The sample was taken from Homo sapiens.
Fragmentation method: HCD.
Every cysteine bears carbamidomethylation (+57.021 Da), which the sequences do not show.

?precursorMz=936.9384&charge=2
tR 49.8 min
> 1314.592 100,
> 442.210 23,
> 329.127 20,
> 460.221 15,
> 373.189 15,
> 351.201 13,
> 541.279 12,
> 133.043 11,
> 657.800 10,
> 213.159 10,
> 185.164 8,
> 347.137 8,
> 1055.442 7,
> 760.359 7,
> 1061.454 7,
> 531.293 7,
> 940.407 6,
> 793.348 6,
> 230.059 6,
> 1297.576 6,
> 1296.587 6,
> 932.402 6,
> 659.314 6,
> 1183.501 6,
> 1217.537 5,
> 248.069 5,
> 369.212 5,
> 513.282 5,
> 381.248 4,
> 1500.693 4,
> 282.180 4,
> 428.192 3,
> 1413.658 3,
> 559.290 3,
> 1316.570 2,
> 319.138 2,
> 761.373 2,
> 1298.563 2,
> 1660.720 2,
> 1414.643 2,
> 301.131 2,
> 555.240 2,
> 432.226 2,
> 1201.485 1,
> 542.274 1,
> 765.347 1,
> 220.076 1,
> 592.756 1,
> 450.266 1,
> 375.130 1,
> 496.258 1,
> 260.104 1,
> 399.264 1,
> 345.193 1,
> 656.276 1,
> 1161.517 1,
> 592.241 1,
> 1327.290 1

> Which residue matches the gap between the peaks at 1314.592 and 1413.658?
The difference is 99.066, which corresponds to valine (V), residue mass 99.068.

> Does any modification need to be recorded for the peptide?
None to report.

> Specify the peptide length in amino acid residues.
Residue count: 17.

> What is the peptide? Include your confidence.
1) LVCSVPGVEGDTHFDQL	high, 99%

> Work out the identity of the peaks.
* 659.314 = y5
* 760.359 = y6
* 932.402 = y8
* 1061.454 = y9
* 1217.537 = y11
* 1314.592 = y12
* 657.800 = y12++
* 1413.658 = y13
* 1500.693 = y14
* 1660.720 = y15
* 213.159 = b2
* 373.189 = b3
* 460.221 = b4
* 559.290 = b5
* 1296.587 = y12-H2O
* 1297.576 = y12-NH3
* 442.210 = b4-H2O
* 541.279 = b5-H2O
* 185.164 = a2
* 345.193 = a3
* 432.226 = a4
* 531.293 = a5
* 220.076 = internal CS-CO
* 230.059 = internal CS-H2O
* 248.069 = internal CS
* 260.104 = internal VC
* 329.127 = internal VCS-H2O
* 347.137 = internal VCS
* 555.240 = internal PGVEGD
* 133.043 = immonium C(cam)

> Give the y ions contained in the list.
y5, y6, y8, y9, y11, y12, y13, y14 and y15.

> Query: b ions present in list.
b2, b3, b4 and b5.